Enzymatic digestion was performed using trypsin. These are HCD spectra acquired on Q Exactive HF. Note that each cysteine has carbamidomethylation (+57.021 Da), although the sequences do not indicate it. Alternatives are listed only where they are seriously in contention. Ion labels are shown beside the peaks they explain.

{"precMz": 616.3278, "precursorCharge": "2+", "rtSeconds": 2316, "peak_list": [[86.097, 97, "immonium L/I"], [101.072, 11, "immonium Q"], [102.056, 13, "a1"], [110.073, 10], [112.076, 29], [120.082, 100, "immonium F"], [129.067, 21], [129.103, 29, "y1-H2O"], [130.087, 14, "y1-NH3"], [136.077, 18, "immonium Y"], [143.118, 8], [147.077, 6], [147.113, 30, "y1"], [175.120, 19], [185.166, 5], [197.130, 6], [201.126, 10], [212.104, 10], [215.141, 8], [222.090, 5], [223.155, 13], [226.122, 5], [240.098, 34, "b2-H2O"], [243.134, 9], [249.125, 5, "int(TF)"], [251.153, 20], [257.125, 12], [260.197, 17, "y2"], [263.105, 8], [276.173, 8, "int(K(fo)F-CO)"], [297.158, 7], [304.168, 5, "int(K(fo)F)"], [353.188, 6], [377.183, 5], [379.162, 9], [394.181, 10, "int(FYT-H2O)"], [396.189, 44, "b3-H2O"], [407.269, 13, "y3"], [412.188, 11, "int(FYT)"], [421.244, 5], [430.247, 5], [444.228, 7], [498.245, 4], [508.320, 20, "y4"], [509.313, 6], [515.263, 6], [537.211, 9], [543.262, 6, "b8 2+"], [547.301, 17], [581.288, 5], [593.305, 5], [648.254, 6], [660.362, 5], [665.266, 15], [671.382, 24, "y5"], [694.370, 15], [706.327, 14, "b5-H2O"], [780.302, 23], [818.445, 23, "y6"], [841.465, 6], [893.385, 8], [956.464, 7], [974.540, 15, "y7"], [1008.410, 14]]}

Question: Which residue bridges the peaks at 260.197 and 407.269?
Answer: That is a gap of 147.072, so it matches phenylalanine (F) (residue mass 147.068).

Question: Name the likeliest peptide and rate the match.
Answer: EQK(fo)FYTFLK, probability 0.90

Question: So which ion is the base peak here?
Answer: Peak at m/z 120.082, assigned immonium F: the immonium ion of phenylalanine.

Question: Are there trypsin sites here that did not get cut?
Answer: No missed cleavages.

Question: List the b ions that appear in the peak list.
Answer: b8.

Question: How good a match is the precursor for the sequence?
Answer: +10.2 ppm, based on a calculated m/z of 616.3215.